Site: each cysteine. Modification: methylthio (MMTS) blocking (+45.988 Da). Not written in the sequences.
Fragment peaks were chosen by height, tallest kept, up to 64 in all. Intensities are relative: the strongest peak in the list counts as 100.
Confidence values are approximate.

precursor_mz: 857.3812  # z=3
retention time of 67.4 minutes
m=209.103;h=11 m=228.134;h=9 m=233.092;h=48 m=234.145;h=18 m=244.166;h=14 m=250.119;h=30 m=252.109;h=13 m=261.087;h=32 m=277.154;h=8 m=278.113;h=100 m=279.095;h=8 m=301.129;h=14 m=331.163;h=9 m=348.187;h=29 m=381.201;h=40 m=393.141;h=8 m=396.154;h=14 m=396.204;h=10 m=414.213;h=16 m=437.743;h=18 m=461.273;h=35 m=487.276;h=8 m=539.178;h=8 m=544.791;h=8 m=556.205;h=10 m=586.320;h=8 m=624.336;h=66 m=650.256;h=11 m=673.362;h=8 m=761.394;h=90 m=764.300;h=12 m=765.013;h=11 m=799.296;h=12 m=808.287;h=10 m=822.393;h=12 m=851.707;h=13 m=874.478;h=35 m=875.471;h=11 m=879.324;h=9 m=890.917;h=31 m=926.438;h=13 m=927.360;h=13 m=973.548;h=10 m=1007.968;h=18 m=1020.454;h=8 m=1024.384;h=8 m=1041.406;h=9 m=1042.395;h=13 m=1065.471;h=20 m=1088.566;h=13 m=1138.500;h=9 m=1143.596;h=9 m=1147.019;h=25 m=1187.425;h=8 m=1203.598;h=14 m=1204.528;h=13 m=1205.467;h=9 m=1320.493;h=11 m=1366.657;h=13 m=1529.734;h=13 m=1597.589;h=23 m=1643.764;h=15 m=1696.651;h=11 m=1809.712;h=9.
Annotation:
234.145  y2+ +SK
348.187  y3+ +N
461.273  y4+ +L
624.336  y5+ +Y
761.394  y6+ +H
381.201  y6++
874.478  y7+ +I
437.743  y7++
973.548  y8+ +V
487.276  y8++
1088.566  y9+ +D
544.791  y9++
1203.598  y10+ +D
1366.657  y11+ +Y
1529.734  y12+ +Y
1643.764  y13+ +N
822.393  y13++
890.917  y14++ +H
926.438  y15++ +A
1007.968  y16++ +Y
1065.471  y17++ +D
1147.019  y18++ +Y
765.013  y18+++
278.113  b2+ +YN
556.205  b4+ +YD
927.360  b7+ +YAH
1041.406  b8+ +N
1597.589  b12+
799.296  b12++
1696.651  b13+ +V
331.163  y3-NH3+
1138.500  y18-NH3++
261.087  b2-NH3+
539.178  b4-NH3+
1024.384  b8-NH3+
250.119  a2+
851.707  precursor-NH3+++
209.103  internal AH
228.134  internal LN
252.109  internal HN
277.154  internal YL
301.129  internal HY
393.141  internal NYD
414.213  internal IHY
Candidate: YNYDYAHNYYDDVIHYLNSK (99%)
Modifications: none | Calculated mass: 2569.1186 Da | Matched intensity: 79% | Backbone bonds with an ion: 17 of 19 | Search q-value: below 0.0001

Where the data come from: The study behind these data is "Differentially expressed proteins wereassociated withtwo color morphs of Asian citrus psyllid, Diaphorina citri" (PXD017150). The sample is from Diaphorina citri. The protease used was trypsin. Tandem mass spectra were obtained on Q Exactive.